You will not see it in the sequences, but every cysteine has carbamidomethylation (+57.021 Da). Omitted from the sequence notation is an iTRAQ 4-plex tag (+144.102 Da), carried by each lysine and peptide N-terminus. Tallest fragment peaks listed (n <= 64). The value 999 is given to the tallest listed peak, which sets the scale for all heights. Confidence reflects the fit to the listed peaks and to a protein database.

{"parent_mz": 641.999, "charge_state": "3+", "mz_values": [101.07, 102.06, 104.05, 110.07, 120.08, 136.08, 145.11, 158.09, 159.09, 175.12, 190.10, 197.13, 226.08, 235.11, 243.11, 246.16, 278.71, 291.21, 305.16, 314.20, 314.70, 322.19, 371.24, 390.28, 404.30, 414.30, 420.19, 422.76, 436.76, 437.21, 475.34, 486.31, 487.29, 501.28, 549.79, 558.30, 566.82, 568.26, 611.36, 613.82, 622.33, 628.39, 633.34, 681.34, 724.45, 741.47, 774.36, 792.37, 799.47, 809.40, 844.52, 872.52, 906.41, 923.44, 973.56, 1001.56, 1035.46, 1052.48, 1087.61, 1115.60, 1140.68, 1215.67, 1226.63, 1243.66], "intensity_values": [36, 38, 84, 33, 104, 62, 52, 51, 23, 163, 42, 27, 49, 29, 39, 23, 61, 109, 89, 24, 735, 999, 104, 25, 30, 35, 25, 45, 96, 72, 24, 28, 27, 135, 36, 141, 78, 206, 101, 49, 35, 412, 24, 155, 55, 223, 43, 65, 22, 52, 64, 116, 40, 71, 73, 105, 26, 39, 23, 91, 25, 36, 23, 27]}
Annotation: y1 +R 175.12 | y2 +F 322.19 | y3 +D 437.21 | y4 +M 568.26 | y5 +I 681.34 | y6 +Q 809.40 | y7 +N 923.44 | y8 +E 1052.48 | b2 +IR 414.30 | b4 +VD 628.39 | b4(2+) 314.70 | b5 +I 741.47 | b5(2+) 371.24 | b6 +M 872.52 | b6(2+) 436.76 | b7 +E 1001.56 | b7(2+) 501.28 | b8 +N 1115.60 | b8(2+) 558.30 | b9 +Q 1243.66 | b9(2+) 622.33 | y1-NH3 158.09 | y2-NH3 305.16 | y3-NH3 420.19 | y6-NH3 792.37 | y7-NH3 906.41 | y8-NH3 1035.46 | b4-NH3 611.36 | b5-NH3 724.45 | b8-NH3(2+) 549.79 | b9-NH3 1226.63 | b9-NH3(2+) 613.82 | a6 844.52 | a7 973.56 | a8 1087.61 | a9 1215.67 | NQ internal 243.11 | Q immonium 101.07 | E immonium 102.06 | M immonium 104.05 | F immonium 120.08 | intact tag 145.11
Sequence: IRVDIMENQIMDFR (prob. 99%)
Modified residues: only the fixed ones; Elemental formula: C80[13C]3H138N23[15N]O24S2; Calculated mass: 1922.9828 Da; Intensity explained: 86%; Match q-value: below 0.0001; Measured neutral mass: 1922.975 Da; Residues the ladder does not order: I1-R2, V3-D4

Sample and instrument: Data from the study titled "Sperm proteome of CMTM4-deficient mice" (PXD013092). Source organism: Mus musculus. Sample conditions: material: sperm; itraq mix: Cmtm4 knockout and wild type. Enzyme: trypsin. Acquired on Q Exactive.